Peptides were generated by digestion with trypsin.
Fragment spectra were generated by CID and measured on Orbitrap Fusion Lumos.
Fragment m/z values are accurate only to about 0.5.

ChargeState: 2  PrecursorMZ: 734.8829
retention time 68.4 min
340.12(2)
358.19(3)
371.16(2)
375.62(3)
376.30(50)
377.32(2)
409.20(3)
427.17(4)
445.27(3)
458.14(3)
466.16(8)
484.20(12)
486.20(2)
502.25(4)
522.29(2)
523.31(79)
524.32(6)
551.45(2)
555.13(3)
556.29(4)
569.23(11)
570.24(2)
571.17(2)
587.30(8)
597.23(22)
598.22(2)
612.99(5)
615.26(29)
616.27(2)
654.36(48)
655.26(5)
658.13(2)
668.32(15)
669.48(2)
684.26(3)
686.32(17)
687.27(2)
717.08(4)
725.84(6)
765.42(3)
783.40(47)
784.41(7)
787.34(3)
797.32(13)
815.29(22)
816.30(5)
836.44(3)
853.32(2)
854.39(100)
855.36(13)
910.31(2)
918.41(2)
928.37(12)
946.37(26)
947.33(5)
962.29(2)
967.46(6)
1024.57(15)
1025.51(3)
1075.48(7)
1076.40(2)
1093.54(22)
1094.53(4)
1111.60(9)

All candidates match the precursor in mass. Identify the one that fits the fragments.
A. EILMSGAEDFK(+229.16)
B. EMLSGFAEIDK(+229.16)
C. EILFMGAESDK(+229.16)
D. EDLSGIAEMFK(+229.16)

EDLSGIAEMFK(+229.16), candidate D. Matched b and y ions: 4 for A, 2 for B, 3 for C and 19 for D.

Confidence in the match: secure
Fragment annotation:
340.12  b3-H2O
376.30  y1
377.32  y1 isotope
427.17  b4-H2O
445.27  b4
484.20  b5-H2O
502.25  b5
523.31  y2
524.32  y2 isotope
556.29  y8++
587.30  a6
597.23  b6-H2O
598.22  b6-H2O isotope
615.26  b6
616.27  b6 isotope
654.36  y3
655.26  y3 isotope
668.32  b7-H2O
669.48  b7-H2O isotope
686.32  b7
687.27  b7 isotope
725.84  parent-H2O++
765.42  y4-H2O
783.40  y4
784.41  y4 isotope
787.34  a8
797.32  b8-H2O
815.29  b8
816.30  b8 isotope
836.44  y5-H2O
854.39  y5
855.36  y5 isotope
918.41  a9
928.37  b9-H2O
946.37  b9
947.33  b9 isotope
967.46  y6
1024.57  y7
1025.51  y7 isotope
1075.48  b10-H2O
1093.54  b10 or y8-H2O
1111.60  y8